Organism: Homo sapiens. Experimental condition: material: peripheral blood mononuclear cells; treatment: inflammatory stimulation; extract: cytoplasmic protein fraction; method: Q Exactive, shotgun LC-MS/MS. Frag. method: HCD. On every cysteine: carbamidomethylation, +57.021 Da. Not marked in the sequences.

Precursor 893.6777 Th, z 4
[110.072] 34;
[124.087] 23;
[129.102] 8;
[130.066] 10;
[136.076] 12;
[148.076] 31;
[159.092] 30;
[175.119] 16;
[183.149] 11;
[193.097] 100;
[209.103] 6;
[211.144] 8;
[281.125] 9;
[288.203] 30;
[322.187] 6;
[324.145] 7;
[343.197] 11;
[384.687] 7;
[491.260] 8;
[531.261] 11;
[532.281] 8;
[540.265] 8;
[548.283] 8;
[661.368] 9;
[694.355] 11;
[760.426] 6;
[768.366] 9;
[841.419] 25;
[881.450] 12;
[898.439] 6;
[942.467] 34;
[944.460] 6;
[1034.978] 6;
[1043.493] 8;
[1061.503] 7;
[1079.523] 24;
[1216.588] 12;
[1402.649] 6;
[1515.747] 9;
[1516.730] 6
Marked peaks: y1 +R 175.12, y2 +L 288.20, y5 +YNE 694.36, y6 +F 841.42, y7 +T 942.47, y8 +H 1079.52, y8^2 540.27, y9 +H 1216.59, y10 +W 1402.65, y11 +I 1515.75, y8-18 1061.50, y8-18^2 531.26, internal PI-28 183.15, internal PI 211.14, internal WH 324.15, H immonium 110.07, Y immonium 136.08, W immonium 159.09
Proposed sequence: KYPIEHGIVTNWDDMEKIWHHTFYNELR
Chance of being right: 90%
Molecular formula: C165H235N43O45S
Matched intensity: 49%
Bond coverage: 9 of 27